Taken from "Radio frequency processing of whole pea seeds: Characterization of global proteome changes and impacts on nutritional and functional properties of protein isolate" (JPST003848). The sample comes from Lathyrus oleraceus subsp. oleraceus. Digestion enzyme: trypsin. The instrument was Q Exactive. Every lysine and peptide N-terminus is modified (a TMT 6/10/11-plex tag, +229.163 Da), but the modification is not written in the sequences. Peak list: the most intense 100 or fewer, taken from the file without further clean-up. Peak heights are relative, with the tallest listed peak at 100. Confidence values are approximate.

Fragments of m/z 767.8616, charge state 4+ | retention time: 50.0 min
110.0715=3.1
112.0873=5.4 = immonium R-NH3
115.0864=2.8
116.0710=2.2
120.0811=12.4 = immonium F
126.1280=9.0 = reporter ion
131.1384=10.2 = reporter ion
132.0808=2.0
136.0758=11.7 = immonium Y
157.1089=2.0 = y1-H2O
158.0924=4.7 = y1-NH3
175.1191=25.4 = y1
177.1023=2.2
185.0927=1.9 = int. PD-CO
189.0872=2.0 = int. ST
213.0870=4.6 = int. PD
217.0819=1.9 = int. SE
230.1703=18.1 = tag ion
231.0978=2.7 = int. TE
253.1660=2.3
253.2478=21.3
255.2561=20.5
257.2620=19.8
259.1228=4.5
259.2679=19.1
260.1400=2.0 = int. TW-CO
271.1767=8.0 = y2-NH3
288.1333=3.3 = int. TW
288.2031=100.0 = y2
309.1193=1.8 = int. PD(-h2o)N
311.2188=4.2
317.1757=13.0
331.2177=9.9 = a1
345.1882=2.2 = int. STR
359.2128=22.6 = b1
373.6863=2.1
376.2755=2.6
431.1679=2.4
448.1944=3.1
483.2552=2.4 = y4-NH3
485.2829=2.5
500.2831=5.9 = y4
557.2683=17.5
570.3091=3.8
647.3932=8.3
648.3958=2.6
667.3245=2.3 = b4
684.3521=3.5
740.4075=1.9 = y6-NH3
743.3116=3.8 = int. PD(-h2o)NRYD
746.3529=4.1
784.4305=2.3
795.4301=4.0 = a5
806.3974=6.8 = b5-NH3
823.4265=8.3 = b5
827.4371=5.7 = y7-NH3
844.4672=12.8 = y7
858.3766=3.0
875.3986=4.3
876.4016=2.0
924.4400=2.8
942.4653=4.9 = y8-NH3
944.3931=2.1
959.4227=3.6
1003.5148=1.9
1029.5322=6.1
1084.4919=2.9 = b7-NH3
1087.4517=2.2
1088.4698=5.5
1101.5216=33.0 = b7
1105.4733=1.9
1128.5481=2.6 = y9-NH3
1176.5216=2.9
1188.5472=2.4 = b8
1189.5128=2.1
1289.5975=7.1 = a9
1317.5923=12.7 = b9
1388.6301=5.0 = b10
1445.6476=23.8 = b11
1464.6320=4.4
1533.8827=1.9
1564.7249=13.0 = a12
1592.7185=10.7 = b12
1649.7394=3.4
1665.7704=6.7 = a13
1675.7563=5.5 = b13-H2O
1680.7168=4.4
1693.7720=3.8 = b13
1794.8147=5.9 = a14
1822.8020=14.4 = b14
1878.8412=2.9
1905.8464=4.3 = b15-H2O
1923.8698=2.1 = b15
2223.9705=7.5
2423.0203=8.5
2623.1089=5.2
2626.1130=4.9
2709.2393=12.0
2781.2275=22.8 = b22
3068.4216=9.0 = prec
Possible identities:
1) EPD(-h2o)NRYDSEAGFTETWDSTRPDLR	80%
2) none of these	20%
Measured neutral mass: 3067.417 Da